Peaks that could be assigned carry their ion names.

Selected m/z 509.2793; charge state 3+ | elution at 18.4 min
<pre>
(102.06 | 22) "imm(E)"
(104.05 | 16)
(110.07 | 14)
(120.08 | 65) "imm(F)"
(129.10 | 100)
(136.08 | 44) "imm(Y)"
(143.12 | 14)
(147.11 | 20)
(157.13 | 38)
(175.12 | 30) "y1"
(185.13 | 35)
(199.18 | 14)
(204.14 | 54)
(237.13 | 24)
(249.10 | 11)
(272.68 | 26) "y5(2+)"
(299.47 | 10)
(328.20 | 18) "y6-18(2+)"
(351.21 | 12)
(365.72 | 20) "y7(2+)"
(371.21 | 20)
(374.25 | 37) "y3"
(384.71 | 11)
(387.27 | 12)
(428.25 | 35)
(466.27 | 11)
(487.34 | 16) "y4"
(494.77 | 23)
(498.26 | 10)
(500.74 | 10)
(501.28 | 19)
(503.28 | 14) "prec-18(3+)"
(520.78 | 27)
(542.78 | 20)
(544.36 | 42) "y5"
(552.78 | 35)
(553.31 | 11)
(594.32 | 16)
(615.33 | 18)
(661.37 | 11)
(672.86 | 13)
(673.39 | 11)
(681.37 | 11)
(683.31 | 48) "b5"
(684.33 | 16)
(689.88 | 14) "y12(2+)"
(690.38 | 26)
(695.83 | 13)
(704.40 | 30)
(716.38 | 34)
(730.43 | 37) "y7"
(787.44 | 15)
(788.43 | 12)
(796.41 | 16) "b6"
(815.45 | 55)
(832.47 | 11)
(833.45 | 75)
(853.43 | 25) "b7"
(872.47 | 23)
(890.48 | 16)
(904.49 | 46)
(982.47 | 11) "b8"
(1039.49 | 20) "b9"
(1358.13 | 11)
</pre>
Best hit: FSRYELGEGLAKR - high
Formula: C68H108N20O20
Monoisotopic mass: 1524.8049 Da
Error: +7.3 ppm
Matched intensity: 32%
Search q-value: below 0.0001
Taxon: Acididesulfobacillus acetoxydans

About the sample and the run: The sample originates from Acididesulfobacillus acetoxydans. Sample conditions: strain: DSM 29876; material: cells; medium: anoxic basal medium with glycerol and yeast extract; time: mid-exponential phase; treatment: sulfate as electron acceptor (20 mM sulfate). Digestion: trypsin. Fragmentation by HCD; spectra measured on Orbitrap Exploris 480.